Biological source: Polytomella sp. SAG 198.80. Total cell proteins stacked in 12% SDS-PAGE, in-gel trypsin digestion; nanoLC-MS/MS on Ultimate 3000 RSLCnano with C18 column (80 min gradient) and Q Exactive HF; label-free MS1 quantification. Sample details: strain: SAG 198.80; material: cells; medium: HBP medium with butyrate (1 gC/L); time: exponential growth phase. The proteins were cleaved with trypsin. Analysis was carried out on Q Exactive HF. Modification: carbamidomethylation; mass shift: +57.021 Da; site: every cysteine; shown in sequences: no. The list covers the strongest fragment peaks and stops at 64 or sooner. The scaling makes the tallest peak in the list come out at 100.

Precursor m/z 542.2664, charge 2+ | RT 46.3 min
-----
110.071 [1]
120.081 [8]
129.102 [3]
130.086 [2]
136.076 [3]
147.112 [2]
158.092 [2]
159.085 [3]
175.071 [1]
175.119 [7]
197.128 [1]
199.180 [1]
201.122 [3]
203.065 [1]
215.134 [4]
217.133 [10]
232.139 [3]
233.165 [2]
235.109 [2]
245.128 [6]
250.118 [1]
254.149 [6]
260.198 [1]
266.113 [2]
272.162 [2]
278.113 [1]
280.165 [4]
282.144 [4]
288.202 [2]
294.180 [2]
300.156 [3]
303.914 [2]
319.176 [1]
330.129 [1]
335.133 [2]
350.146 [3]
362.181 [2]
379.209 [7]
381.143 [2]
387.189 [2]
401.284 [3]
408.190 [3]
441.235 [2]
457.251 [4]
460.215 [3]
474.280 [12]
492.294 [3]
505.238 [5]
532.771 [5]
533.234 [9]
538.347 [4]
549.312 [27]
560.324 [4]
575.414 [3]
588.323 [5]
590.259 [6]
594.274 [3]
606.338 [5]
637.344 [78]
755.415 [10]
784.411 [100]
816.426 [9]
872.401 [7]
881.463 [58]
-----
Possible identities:
1. SDPFYWLR, 0.99
Chemical formula: C53H70N12O13
Calculated monoisotopic mass: 1082.5185 Da
Cleavages seen: 6 of 7
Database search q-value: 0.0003
From protein: Peptidase S9A N-terminal domain-containing protein (PPAR00522_LOCUS14748, A0A7S0VCT8)
Position in protein: 118-125
Residues the ladder does not order: S1-D2
Labelled peaks: 120.081: imm F, 136.076: imm Y, 158.092: y(1)-NH3, 175.071: a(2), 175.119: y(1), 203.065: b(2), 217.133: internal-PF-CO, 245.128: internal-PF, 288.202: y(2), 319.176: y(4)++, 350.146: internal-YW, 408.190: internal-PFY, 441.235: y(6)++, 457.251: y(3)-NH3, 474.280: y(3), 637.344: y(4), 784.411: y(5), 881.463: y(6)